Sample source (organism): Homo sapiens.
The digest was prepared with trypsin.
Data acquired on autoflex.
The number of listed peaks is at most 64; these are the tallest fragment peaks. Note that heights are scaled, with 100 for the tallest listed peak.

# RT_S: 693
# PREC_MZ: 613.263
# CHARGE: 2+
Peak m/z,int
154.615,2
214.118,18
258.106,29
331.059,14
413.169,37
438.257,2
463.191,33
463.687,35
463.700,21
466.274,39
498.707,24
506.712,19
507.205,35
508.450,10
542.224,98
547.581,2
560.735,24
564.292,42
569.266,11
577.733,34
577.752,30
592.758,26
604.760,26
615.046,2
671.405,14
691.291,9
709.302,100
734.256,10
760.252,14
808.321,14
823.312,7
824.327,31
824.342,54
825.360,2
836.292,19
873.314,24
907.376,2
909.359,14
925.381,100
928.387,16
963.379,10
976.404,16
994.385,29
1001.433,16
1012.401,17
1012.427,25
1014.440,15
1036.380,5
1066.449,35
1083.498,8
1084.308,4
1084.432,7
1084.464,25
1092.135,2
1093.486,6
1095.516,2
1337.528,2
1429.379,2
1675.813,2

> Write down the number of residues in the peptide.
It contains 10 residues.

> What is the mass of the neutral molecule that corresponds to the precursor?
Taking the proton mass 1.00728 off the m/z and then multiplying by 2 gives 1224.511 Da.

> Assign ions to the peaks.
y3 at 466.274, y4 at 709.302, y5 at 824.327, y6 at 925.381, y6^2 at 463.191, y7 at 1012.401, y7^2 at 506.712, y8^2 at 542.224, y9^2 at 577.752, b3 at 214.118, b7 at 760.252, y4-H2O at 691.291, y6-H2O at 907.376, y7-H2O at 994.385, parent-NH3^2 at 604.760

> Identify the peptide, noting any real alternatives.
AAASTDY(+79.97)YKR
Reliability: 85%
Next best: AAASTDYY(+79.97)KR (confidence 10%)
Too few site-determining ions to place the modification firmly.